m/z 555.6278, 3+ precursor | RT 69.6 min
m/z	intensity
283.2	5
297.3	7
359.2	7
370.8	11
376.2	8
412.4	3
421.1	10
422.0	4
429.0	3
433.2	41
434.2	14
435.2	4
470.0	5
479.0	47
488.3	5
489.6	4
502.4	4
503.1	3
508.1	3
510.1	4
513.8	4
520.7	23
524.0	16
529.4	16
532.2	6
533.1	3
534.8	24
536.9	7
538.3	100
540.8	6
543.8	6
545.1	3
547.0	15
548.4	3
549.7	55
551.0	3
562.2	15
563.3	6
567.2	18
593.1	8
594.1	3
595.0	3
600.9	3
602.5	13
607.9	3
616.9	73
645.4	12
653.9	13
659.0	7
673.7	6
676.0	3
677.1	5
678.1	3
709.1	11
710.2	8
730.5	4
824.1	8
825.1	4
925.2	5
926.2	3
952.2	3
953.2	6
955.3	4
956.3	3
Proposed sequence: (+229.16)-EPHFTDFEGK(+229.16) (prob. 99%)
PTMs: a TMT 6/10/11-plex tag on the N-terminus and a TMT 6/10/11-plex tag on K10 | Formula: C71[13C]8H115N15[15N]2O22 | Source protein: Sodium-coupled neutral amino acid transporter 3 (Slc38a3, Q9DCP2) | Taxon: Mus musculus | Observed mass: 1663.862 Da
Fragment ions:
376.2	y1
433.2	y2
562.2	y3
709.1	y4
824.1	y5
653.9	y9++
593.1	b3
370.8	b4++
421.1	b5++
479.0	b6++
616.9	b8++
645.4	b9++
549.7	parent-H2O+++
434.2	y2 isotope
563.3	y3 isotope
594.1	b3 isotope
825.1	y5 isotope

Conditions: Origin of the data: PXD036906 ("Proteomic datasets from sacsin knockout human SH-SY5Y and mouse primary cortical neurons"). The origin of the sample is Mus musculus. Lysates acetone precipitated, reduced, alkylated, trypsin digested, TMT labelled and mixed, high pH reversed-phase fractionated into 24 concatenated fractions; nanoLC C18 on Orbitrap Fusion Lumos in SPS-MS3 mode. Protein digestion was performed with trypsin. The fragmentation method was CID. Expect fragment mass errors of up to 0.5 m/z.